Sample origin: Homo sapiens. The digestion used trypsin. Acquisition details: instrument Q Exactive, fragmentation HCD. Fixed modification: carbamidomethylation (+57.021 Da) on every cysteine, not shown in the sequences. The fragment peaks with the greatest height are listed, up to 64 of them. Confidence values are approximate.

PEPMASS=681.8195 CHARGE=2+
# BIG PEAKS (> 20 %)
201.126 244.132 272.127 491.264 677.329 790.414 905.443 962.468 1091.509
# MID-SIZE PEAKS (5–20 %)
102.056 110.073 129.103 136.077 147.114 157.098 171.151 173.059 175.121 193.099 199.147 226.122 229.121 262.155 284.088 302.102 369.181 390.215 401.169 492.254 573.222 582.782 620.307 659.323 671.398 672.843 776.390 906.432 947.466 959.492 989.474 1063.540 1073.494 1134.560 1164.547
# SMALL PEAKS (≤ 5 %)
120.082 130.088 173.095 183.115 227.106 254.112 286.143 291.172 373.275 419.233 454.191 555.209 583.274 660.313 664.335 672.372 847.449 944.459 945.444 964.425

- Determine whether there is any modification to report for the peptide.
  No, there is none to report.

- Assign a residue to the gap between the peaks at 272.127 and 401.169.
  The match is glutamate (E): gap 129.042, residue mass 129.043.

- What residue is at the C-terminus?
  Arginine [R].

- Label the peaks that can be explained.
  175.121	y1
262.155	y2
390.215	y3
491.264	y4
620.307	y5
677.329	y6
790.414	y7
905.443	y8
962.468	y9
1091.509	y10
173.059	b2
272.127	b3
401.169	b4
573.222	b6
659.323	y6-H2O
944.459	y9-H2O
945.444	y9-NH3
1073.494	y10-H2O
555.209	b6-H2O
244.132	a3
129.103	int(GV-CO)
157.098	int(GV)
201.126	int(VE-CO)
229.121	int(VE)
286.143	int(GVE)
302.102	int(EGD)
102.056	E immonium

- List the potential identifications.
  DGVEGDLGETQSR [0.99]

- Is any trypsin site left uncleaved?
  No missed cleavages.

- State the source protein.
  Neuroblast differentiation-associated protein AHNAK (AHNAK, Q09666), residues 137 to 149.

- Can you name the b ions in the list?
  b2, b3, b4 and b6.